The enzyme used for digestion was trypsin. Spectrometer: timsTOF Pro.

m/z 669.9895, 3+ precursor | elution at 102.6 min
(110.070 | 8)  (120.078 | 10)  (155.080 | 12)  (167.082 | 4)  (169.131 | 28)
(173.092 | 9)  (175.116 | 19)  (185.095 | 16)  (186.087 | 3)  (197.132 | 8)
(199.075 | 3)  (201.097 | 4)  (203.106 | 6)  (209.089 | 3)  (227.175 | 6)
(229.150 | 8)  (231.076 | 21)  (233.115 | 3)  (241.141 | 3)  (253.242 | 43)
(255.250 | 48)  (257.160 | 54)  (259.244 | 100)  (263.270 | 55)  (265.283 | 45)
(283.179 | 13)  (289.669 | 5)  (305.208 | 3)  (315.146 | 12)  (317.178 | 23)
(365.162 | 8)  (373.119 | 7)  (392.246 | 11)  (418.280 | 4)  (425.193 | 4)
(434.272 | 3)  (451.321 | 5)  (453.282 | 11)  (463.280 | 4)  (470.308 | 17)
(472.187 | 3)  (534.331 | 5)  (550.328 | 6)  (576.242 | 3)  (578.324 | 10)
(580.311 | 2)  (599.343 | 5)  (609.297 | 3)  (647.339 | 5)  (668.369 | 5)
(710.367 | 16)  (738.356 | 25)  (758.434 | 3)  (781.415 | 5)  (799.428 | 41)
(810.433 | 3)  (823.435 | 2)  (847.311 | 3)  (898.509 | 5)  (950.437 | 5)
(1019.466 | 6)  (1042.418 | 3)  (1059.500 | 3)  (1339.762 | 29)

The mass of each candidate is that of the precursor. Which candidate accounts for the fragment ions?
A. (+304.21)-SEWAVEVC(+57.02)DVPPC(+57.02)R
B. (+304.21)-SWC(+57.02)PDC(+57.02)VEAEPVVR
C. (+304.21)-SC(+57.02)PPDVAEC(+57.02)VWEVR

Answer B: (+304.21)-SWC(+57.02)PDC(+57.02)VEAEPVVR. Number of matched b and y ions: 2 for A, 9 for B and 2 for C.

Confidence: near certain
Peak assignments: [(175.116, "y1"), (470.308, "y4"), (599.343, "y5"), (799.428, "y7"), (898.509, "y8"), (392.246, "b1"), (578.324, "b2"), (738.356, "b3"), (950.437, "b5"), (257.160, "y2-NH3"), (453.282, "y4-NH3"), (781.415, "y7-H2O"), (550.328, "a2"), (710.367, "a3"), (373.119, "C(+57.02)PD internal"), (472.187, "PDC(+57.02)V internal")]